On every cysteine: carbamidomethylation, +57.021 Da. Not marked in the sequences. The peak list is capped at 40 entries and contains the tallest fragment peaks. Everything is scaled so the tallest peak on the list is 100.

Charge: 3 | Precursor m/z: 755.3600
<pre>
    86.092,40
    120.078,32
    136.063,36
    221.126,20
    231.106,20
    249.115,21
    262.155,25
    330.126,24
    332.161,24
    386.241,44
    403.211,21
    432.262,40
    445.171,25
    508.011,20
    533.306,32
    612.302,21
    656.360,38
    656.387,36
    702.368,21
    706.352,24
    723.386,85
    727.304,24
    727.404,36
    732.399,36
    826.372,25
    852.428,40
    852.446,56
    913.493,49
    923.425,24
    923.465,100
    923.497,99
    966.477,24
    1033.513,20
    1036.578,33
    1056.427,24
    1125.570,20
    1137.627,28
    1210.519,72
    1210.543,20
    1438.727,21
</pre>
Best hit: FTTFDDVDDATIAEW[Trp->Kynurenin]TGLSR
Match confidence: 40%
Fragment assignments: 221.13 = a2+, 262.16 = y2+, 332.16 = b3-H2O+, 432.26 = y4+, 533.31 = y5+, 706.35 = y6-NH3+, 723.39 = y6+, 727.30 = b6+, 826.37 = b7+, 852.43 = y7+, 923.47 = y8+, 1056.43 = b9+, 1210.52 = b11-H2O+

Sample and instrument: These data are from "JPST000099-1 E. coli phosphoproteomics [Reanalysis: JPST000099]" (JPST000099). The sample comes from Escherichia coli. Sample conditions: extract: phosphopeptide enrichment. Protease for the digest: trypsin. Mass spectrometer used: TripleTOF 5600.